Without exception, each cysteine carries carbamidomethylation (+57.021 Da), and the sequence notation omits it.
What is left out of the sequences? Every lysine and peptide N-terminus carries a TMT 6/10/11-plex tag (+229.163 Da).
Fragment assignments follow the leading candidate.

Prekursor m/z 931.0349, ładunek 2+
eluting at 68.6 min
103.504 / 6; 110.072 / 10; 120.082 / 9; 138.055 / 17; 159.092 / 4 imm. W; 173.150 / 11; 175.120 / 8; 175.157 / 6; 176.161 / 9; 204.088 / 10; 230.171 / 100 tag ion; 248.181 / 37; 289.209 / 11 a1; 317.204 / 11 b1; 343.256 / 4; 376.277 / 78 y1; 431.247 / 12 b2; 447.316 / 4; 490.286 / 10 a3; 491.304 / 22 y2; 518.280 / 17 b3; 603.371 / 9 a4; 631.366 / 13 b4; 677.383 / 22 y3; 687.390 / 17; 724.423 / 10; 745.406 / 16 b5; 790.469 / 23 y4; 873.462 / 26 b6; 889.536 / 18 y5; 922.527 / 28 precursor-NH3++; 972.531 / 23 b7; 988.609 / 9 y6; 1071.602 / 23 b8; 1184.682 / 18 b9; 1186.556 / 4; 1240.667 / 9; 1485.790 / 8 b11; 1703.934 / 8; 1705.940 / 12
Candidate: SNSLNQVVLWDK
ID confidence: 0.99
PTMs: only the fixed ones; Theoretical neutral mass: 1860.0511 Da; Matched intensity: 72%; Bonds covered: 11 of 11; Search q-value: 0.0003; Precursor neutral mass: 1860.055 Da; Stretches of unproven order: none

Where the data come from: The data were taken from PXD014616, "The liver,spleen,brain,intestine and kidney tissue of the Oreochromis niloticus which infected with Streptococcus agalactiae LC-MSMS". The sample is from Oreochromis niloticus niloticus. Sample details: fraction: 5. Proteolysis was carried out with trypsin. Instrument used: Q Exactive. Fragmentation used: HCD.